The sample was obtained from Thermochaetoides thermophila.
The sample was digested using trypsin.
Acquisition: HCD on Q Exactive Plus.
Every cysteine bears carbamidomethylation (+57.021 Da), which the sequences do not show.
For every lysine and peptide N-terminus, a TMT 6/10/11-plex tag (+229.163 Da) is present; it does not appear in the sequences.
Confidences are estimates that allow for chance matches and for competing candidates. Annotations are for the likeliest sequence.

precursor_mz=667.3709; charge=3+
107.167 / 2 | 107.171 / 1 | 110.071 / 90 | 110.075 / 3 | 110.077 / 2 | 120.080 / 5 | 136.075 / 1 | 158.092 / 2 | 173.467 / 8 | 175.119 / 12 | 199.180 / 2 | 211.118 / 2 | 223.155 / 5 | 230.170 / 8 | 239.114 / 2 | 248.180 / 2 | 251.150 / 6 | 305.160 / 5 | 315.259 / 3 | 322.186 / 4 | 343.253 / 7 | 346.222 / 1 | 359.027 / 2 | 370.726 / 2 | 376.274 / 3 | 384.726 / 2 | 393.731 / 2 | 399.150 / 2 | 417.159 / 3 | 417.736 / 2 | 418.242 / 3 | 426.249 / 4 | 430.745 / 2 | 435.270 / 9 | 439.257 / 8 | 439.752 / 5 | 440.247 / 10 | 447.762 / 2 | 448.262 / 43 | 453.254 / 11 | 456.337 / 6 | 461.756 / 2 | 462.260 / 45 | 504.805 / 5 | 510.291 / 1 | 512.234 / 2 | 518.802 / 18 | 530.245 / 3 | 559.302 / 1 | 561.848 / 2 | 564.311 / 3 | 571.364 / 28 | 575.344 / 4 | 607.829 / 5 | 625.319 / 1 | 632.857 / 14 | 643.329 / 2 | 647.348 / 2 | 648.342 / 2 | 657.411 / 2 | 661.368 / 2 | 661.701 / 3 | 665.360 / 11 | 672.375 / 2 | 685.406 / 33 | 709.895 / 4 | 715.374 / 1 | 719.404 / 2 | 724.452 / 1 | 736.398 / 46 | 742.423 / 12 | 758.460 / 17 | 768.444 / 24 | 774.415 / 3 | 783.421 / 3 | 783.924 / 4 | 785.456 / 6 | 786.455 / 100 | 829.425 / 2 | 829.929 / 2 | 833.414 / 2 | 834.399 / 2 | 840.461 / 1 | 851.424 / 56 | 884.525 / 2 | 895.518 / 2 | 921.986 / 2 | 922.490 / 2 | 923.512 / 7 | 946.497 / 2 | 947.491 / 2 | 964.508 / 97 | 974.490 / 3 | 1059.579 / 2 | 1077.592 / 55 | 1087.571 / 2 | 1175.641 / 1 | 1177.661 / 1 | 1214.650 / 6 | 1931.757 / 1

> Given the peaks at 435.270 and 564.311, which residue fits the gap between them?
The residue mass of glutamate (E) is 129.043, which matches the gap of 129.041.

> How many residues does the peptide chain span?
15 residues.

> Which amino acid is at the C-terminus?
The residue is arginine (R).

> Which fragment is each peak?
- y1, 175.119
- y2, 322.186
- y3, 435.270
- y4, 564.311
- y5, 665.360
- y6, 736.398
- y7, 851.424
- y8, 964.508
- y9, 1077.592
- y10, 1214.650
- y10(2+), 607.829
- y12(2+), 715.374
- y14(2+), 829.425
- b1, 343.253
- b2, 456.337
- b3, 571.364
- b4, 685.406
- b5, 786.455
- b6, 923.512
- b6(2+), 462.260
- b7(2+), 518.802
- b8(2+), 575.344
- b9(2+), 632.857
- b12(2+), 783.421
- y1-17, 158.092
- y2-17, 305.160
- y3-17, 418.242
- y5-18, 647.348
- y7-18, 833.414
- y7-17, 834.399
- y8-18, 946.497
- y9-18, 1059.579
- b5-18, 768.444
- b6-18(2+), 453.254
- b7-17(2+), 510.291
- b11-18(2+), 709.895
- b12-18(2+), 774.415
- a1, 315.259
- a4, 657.411
- a5, 758.460
- a6, 895.518
- precursor-18(3+), 661.368
- precursor-17(3+), 661.701
- internal-TH-28, 211.118
- internal-HL-28, 223.155
- internal-TH, 239.114
- internal-HL, 251.150
- internal-DATE, 417.159
- imm. H, 110.071
- imm. F, 120.080
- cleaved tag, 230.170
- b12(2+)+i, 783.924
- y14(2+)+i, 829.929

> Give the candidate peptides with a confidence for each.
IIDNTHLLDATEIFR, 0.99

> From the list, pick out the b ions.
b1, b2, b3, b4, b5, b6, b7, b8, b9 and b12.

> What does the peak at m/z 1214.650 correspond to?
The ion at m/z 1214.650 is y10, corresponding to the last 10 residues (HLLDATEIFR), charge 1+.